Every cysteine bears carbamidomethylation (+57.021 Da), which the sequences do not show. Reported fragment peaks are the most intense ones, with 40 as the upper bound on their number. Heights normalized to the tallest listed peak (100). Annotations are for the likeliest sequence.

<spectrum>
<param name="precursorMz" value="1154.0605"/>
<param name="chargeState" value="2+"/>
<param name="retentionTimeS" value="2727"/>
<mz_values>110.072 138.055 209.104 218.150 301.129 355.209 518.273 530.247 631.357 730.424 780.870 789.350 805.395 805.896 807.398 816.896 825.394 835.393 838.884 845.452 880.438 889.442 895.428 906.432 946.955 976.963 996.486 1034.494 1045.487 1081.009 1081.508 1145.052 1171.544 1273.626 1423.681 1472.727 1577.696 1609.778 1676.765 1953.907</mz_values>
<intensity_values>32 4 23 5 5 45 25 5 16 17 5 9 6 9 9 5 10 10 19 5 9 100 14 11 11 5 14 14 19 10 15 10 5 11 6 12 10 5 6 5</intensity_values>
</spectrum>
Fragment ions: 110.072 is Imm-H, 209.104 is internal AH, 218.150 is y2, 301.129 is internal HY, 355.209 is y3, 518.273 is y4, 530.247 is b5, 631.357 is y5, 730.424 is y6, 789.350 is b14++, 805.395 is y13++, 805.896 is y13++ isotope, 807.398 is a8, 835.393 is b8, 838.884 is b15++, 845.452 is y7, 880.438 is y15-H2O++, 889.442 is y15++, 895.428 is b16++, 906.432 is b9, 946.955 is y16++, 976.963 is b17++, 996.486 is y17++, 1034.494 is b10, 1045.487 is b18++, 1081.009 is b19++, 1081.508 is b19++ isotope, 1145.052 is precursor-H2O++, 1171.544 is b11, 1273.626 is y10, 1472.727 is y12, 1577.696 is b14, 1609.778 is y13, 1676.765 is b15
Shortlist:
- ISDVDPAHAQHYQDVLYHAK: firm
Modifications: none; Share of listed intensity explained: 93%; Backbone bonds with an ion: 15 of 19; Species: Homo sapiens

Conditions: The sample originates from Homo sapiens. Recorded for this sample: material: kidney tissue; method: LC-MS/MS, Q Exactive HF. Peptide fragmentation: HCD.